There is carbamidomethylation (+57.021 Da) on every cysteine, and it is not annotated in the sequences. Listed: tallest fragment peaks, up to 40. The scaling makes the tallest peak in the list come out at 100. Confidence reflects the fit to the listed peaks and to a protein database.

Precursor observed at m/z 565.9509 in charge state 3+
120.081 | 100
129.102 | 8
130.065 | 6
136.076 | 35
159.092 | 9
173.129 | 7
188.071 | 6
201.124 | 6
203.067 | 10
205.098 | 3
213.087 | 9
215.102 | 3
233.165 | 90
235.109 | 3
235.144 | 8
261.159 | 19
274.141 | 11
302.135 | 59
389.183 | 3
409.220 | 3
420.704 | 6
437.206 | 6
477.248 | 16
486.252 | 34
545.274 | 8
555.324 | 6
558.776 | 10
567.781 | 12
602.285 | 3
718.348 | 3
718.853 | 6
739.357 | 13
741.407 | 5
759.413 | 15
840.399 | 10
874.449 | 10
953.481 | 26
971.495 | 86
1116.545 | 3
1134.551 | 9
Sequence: FLSDVYPDGFKGHTL
Confidence: 90%
Elemental formula: C80H114N18O23
Explained intensity: 86%
Bond coverage: 6 of 14
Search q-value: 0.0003
From protein: Propionyl-CoA carboxylase alpha chain, mitochondrial (Pcca, Q91ZA3)
Position in protein: 499-513
Species: Mus musculus
Assignments: 120.08 [immonium F]; 136.08 [immonium Y]; 173.13 [int. LS-CO]; 201.12 [int. LS]; 203.07 [int. SD]; 205.10 [int. GF]; 213.09 [int. PD]; 215.10 [int. DV]; 233.17 [a2]; 261.16 [b2]; 302.14 [int. SDV]; 409.22 [y4-H2O]; 477.25 [y9-H2O²⁺]; 486.25 [y9²⁺]; 545.27 [int. PDGFK]; 555.32 [y5]; 558.78 [y10-H2O²⁺]; 567.78 [y10²⁺]; 718.35 [y13²⁺]; 741.41 [y7-H2O]; 759.41 [y7]; 874.45 [y8]; 953.48 [y9-H2O]; 971.50 [y9]; 1116.55 [y10-H2O]; 1134.55 [y10]

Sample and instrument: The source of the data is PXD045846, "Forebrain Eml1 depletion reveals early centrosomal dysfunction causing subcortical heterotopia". organism=Mus musculus. Protein digestion was performed with trypsin. Spectra were acquired by HCD fragmentation; the instrument was Q Exactive.